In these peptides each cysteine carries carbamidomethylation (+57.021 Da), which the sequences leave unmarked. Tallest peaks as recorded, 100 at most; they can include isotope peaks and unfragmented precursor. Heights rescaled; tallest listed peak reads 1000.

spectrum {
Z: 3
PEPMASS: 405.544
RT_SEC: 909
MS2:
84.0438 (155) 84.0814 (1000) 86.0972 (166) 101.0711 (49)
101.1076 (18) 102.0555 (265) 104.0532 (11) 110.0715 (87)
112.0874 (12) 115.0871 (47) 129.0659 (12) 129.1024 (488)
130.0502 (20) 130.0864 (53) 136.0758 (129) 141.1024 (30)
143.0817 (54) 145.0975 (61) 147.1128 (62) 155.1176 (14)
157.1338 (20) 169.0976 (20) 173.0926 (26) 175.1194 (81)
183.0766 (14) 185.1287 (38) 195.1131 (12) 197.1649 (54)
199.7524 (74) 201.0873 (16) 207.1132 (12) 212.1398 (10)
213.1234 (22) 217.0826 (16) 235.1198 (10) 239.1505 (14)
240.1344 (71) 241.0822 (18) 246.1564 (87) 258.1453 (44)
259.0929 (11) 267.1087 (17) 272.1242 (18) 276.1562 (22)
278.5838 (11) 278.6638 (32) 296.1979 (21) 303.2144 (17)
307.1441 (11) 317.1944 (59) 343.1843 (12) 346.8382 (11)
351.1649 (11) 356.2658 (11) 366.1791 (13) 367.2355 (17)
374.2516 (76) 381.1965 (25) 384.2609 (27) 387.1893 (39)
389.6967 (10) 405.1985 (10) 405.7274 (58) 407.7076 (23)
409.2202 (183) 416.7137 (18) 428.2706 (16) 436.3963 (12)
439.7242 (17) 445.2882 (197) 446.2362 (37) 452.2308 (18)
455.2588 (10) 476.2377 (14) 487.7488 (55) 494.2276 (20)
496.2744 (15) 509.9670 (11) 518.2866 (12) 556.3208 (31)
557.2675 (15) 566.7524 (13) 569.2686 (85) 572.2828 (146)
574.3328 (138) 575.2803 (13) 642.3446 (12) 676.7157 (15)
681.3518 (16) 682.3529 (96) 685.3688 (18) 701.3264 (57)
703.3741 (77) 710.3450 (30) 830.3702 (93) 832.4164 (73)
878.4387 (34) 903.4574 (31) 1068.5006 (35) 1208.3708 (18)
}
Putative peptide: KQKEEYYAR [very high]
Formula: C54H83N15O17
Calculated mass: 1213.6091 Da
Share of listed intensity explained: 42%
Cleavages seen: 6 of 8
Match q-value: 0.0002
Precursor neutral mass: 1213.610 Da
Residues whose order the peaks leave open: K1-K3
Explained peaks: 84.0438 E-H2O immonium | 84.0814 K-NH3 immonium | 101.0711 Q immonium | 101.1076 a1 | 102.0555 E immonium | 112.0874 R-NH3 immonium | 136.0758 Y immonium | 175.1194 y1 | 239.1505 b2-H2O | 240.1344 b2-NH3 | 246.1564 y2 | 351.1649 y5 2+ | 409.2202 y3 | 476.2377 b7-H2O 2+ | 572.2828 y4 | 701.3264 y5 | 830.3702 y6

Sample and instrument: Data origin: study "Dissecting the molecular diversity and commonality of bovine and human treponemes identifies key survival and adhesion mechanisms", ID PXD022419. Recorded for this sample: organism: Treponema phagedenis; material: cell pellet. Proteolytic enzyme: trypsin. For these measurements the instrument was Q Exactive.